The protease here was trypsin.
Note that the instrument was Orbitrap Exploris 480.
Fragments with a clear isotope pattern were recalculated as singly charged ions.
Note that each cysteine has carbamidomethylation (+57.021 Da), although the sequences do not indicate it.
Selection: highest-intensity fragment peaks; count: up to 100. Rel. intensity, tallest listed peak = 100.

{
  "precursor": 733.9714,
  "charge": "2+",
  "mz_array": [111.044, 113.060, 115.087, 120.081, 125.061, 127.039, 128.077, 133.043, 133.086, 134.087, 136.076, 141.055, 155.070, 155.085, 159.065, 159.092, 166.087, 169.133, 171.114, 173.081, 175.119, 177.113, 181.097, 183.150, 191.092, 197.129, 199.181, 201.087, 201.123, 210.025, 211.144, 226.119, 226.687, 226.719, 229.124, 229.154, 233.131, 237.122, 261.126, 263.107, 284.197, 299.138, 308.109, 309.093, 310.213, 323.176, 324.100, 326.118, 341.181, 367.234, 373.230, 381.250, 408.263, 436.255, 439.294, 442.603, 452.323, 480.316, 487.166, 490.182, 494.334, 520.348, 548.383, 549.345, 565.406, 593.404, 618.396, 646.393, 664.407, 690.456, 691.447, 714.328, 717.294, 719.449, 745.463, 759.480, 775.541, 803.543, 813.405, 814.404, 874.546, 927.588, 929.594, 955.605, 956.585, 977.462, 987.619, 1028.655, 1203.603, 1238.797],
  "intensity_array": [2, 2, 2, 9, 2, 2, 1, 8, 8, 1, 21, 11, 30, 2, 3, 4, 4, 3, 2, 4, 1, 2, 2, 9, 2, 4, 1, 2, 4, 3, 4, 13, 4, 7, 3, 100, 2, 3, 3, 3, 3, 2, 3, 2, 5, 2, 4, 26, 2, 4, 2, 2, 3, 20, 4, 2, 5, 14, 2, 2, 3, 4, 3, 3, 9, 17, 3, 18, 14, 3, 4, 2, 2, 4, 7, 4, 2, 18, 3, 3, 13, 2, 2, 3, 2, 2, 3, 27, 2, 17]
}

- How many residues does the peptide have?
  Peptide length = 14 residues.

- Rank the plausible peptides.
  LGLPVLPLPQPLPL [firm, 99%]

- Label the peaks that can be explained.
  229.15 y2+
439.29 y4+
664.41 y6+
874.55 y8+
987.62 y9+
171.11 b2+
284.20 b3+
381.25 b4+
480.32 b5+
593.40 b6+
690.46 b7+
803.54 b8+
1028.66 b10+
1238.80 b12+
211.14 y2-H2O+
452.32 a5+
565.41 a6+
310.21 LPV internal
367.23 GLPV internal
436.26 PLPQ internal
520.35 PVLPL internal
646.39 PLPQPL internal